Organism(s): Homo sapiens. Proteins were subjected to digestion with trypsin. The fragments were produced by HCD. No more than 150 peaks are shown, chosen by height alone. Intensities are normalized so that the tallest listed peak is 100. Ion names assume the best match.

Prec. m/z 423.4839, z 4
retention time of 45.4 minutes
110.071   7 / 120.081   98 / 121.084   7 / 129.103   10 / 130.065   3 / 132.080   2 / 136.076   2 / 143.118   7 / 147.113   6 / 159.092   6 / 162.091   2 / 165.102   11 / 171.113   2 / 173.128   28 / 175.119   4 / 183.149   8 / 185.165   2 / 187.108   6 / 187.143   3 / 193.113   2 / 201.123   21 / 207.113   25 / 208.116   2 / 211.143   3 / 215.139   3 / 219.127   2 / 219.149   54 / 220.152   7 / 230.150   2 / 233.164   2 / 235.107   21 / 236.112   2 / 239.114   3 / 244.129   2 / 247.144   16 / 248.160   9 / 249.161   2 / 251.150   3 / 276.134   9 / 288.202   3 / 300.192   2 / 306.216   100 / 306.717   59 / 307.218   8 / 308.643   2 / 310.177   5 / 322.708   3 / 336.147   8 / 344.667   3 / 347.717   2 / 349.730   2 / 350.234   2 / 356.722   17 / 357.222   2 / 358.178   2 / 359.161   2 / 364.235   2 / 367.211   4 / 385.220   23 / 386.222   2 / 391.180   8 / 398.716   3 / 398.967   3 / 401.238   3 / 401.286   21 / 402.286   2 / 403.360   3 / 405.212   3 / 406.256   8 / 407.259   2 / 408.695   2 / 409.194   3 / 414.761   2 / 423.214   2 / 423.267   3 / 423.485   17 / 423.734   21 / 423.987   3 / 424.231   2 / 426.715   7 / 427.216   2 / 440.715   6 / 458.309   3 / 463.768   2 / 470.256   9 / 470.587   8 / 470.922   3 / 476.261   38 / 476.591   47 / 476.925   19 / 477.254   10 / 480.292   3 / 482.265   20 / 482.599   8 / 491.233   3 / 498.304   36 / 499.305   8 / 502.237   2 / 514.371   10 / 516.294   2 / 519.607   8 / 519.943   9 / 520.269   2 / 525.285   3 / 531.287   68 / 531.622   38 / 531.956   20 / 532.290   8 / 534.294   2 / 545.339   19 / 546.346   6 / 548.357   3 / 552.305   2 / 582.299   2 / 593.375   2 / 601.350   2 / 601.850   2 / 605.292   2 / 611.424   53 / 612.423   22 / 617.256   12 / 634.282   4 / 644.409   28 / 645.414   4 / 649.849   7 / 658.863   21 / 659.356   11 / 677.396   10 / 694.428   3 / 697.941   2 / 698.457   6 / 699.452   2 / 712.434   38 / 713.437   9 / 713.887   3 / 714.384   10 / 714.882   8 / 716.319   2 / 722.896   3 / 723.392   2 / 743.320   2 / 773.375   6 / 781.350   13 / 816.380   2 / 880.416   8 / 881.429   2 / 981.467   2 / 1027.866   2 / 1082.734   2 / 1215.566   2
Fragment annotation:
110.07	imm H
120.08	imm F
121.08	imm F 13C
129.10	y1-H2O
147.11	y1
173.13	int VT-CO
187.14	int TL-CO
193.11	y3²⁺
201.12	int VT
215.14	int TL
219.15	a2
220.15	a2 13C
230.15	y2-H2O
239.11	int HT
244.13	int DK
247.14	b2
248.16	y2
249.16	y2 13C
251.15	int LH
276.13	int FQ
347.72	y6-H2O²⁺
356.72	y6²⁺
357.22	y6²⁺ 13C
358.18	b3-NH3
364.24	int LLH
367.21	y3-H2O
385.22	y3
386.22	y3 13C
398.72	y13⁴⁺
398.97	y13⁴⁺ 13C
401.24	y10³⁺
406.26	y7²⁺
423.49	precursor⁴⁺
423.73	precursor⁴⁺ 13C
423.99	precursor⁴⁺ 13C2
440.72	b7²⁺
463.77	y8²⁺
480.29	y4-H2O
482.27	y12³⁺
482.60	y12³⁺ 13C
498.30	y4
499.31	y4 13C
531.29	y13³⁺
531.62	y13³⁺ 13C
531.96	y13³⁺ 13C2
532.29	y13³⁺ 13C3
593.38	y5-H2O
601.35	y10²⁺
601.85	y10²⁺ 13C
658.86	y11²⁺
694.43	y6-H2O
712.43	y6
713.44	y6 13C
713.89	y12-H2O²⁺
714.38	y12-NH3²⁺
714.88	y12-NH3²⁺ 13C
722.90	y12²⁺
723.39	y12²⁺ 13C
880.42	b7
Putative peptide: VFQDKFDVTLLHTK (confident)
Modifications: none
Formula: C79H123N19O22
Error: -1.5 ppm
Precursor neutral mass: 1689.906 Da